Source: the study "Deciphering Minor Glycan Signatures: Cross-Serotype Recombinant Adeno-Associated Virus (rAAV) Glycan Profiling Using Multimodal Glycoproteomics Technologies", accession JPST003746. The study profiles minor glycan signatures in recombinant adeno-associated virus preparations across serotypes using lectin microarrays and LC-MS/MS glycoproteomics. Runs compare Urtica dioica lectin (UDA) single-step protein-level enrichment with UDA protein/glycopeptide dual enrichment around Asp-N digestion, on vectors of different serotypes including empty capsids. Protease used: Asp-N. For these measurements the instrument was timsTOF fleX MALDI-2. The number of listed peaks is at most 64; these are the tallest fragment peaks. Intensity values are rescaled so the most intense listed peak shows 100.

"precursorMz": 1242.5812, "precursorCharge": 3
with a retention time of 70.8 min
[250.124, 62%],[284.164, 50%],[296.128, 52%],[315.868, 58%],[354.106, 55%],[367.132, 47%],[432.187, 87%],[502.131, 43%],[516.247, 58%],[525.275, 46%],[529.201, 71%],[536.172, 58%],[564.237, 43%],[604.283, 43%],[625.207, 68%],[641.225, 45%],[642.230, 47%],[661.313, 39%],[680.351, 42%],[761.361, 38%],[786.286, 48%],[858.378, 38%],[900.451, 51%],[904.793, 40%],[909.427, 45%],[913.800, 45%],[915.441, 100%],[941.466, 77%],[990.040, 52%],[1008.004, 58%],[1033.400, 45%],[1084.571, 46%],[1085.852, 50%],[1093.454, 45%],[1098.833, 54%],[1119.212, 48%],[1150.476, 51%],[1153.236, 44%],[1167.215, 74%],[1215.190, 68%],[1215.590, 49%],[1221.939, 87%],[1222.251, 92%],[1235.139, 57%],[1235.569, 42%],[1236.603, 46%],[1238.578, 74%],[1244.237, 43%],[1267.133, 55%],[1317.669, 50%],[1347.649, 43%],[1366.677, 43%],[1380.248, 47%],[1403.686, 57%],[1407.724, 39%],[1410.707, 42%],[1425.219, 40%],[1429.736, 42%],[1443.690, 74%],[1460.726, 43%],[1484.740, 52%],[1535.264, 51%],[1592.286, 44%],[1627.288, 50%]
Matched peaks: y9 = 915.441 | prec-H2O+++ = 1236.603 | y5-CH4SO = 525.275 | b6-H2O = 641.225 | b9 = 1093.454 | y27++ = 1460.726 | y14-CH4SO = 1407.724 | y7 = 761.361
Potential peptides:
  DNNNSNFTWTGASKYNLNGRESIINPGTAM(+15.99)ASHK	0.55